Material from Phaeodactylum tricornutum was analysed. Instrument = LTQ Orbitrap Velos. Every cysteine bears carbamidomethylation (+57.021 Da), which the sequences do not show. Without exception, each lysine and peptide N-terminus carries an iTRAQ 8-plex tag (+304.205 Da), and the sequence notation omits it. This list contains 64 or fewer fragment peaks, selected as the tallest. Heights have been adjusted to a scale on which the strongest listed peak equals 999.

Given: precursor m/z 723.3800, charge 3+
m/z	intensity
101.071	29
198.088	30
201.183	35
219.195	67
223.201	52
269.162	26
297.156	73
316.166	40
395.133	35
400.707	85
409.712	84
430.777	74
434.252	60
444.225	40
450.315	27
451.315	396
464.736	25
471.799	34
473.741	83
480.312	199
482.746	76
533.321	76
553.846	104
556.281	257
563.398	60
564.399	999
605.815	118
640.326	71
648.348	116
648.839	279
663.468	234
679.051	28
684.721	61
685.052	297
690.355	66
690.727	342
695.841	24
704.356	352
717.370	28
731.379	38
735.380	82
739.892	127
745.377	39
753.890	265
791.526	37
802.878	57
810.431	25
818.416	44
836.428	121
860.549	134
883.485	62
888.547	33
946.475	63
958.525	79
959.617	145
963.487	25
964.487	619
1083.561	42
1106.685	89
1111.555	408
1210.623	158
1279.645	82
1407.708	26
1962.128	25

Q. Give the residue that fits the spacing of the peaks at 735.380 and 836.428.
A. The spacing of 101.048 matches threonine (T), whose residue mass is 101.048.

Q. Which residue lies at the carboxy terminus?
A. That is lysine (K).

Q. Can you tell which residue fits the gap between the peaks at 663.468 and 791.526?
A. The interval measures 128.058 and matches glutamine (Q), residue mass 128.059.

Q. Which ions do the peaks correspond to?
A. {"y1": 451.315, "y2": 564.399, "y3": 663.468, "y4": 791.526, "y5": 958.525, "y11++": 818.416, "b1": 434.252, "b2": 533.321, "b3": 648.348, "b4": 735.380, "b5": 836.428, "b6": 964.487, "b7": 1111.555, "b8": 1210.623, "y5-H3PO4": 860.549, "y5-H3PO4++": 430.777, "y6-H3PO4": 959.617, "y6-H3PO4++": 480.312, "y7-H3PO4": 1106.685, "y7-H3PO4++": 553.846, "b6-H2O": 946.475, "b9-H3PO4": 1279.645, "b10-H3PO4": 1407.708, "a7": 1083.561, "p-H3PO4+++": 690.727, "int. VS[+79.9663]Q": 395.133, "imm. Q": 101.071}

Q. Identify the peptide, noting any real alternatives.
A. EVDSTQFVS[+79.9663]QVLK
Posterior probability: 99%
Lower-ranked matches: none close